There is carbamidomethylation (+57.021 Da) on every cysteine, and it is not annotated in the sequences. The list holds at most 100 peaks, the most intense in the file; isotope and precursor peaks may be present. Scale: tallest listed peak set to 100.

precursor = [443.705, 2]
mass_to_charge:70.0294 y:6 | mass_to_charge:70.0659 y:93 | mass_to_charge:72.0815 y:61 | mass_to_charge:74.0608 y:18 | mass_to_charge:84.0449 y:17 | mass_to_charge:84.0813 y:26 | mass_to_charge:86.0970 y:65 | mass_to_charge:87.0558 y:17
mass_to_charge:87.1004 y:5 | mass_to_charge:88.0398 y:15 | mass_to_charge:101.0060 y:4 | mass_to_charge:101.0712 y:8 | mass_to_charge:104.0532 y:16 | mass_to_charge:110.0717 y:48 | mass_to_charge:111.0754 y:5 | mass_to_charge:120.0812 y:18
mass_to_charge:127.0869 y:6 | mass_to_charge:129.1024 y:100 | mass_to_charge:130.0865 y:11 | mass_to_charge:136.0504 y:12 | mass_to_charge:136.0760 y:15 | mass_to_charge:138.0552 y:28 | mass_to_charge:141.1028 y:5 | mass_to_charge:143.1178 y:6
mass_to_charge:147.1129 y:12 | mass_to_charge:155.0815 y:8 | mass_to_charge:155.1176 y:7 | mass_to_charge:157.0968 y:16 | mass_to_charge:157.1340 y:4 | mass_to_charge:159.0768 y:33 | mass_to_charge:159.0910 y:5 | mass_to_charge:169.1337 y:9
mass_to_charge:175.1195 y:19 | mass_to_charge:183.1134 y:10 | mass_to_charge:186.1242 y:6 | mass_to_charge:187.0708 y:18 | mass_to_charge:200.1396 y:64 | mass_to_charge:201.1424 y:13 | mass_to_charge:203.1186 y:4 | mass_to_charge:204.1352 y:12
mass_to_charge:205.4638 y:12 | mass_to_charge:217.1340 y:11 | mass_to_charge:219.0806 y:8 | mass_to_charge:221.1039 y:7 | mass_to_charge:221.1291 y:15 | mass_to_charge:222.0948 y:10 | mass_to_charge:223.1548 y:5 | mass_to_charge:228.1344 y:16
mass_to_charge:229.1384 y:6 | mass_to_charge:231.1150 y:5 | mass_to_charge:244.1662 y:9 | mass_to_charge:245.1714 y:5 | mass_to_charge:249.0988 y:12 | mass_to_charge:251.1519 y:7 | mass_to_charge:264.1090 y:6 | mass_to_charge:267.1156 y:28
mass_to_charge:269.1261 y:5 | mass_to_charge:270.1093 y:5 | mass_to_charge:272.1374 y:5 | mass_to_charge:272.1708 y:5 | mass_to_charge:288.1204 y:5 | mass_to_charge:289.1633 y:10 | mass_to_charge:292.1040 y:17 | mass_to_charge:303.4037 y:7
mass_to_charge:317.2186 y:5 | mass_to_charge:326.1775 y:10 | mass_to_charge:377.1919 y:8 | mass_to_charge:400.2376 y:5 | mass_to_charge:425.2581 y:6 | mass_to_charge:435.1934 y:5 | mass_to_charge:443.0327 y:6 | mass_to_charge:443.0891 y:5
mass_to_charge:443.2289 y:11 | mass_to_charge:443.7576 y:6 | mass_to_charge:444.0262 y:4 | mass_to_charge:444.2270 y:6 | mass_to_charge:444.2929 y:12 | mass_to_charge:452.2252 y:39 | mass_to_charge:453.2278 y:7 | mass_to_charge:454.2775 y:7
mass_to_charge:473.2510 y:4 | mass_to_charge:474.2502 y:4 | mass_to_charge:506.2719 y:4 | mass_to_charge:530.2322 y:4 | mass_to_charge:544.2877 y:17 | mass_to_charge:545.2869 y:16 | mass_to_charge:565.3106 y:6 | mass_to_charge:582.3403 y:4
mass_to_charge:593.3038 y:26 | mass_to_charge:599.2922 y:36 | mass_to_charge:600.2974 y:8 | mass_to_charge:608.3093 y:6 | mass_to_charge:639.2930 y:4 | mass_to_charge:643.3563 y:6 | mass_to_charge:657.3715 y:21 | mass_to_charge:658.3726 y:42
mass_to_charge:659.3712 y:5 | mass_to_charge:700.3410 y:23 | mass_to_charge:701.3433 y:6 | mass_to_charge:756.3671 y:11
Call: DATFYNR - 98%
Theoretical neutral mass: 885.3981 Da; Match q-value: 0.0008; Taxon: Homo sapiens; Order taken from the database: D1-A2
Identified fragments: 74.0608 (Imm-T), 87.0558 (Imm-N), 88.0398 (a(1)+), 120.0812 (Imm-F), 136.0760 (Imm-Y), 159.0768 (a(2)+), 175.1195 (y(1)+), 187.0708 (b(2)+), 270.1093 (b(3)-H2O+), 272.1374 (y(2)-NH3+), 288.1204 (b(3)+), 289.1633 (y(2)+), 377.1919 (y(6)-H2O++), 435.1934 (b(4)+), 452.2252 (y(3)+), 453.2278 (y(3)+ iso1), 599.2922 (y(4)+), 600.2974 (y(4)+ iso1), 700.3410 (y(5)+), 701.3433 (y(5)+ iso1)

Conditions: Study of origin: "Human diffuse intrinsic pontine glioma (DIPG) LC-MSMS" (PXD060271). Derived from Homo sapiens. The enzyme used for digestion was trypsin. Fragment spectra were generated by HCD and measured on Q Exactive HF.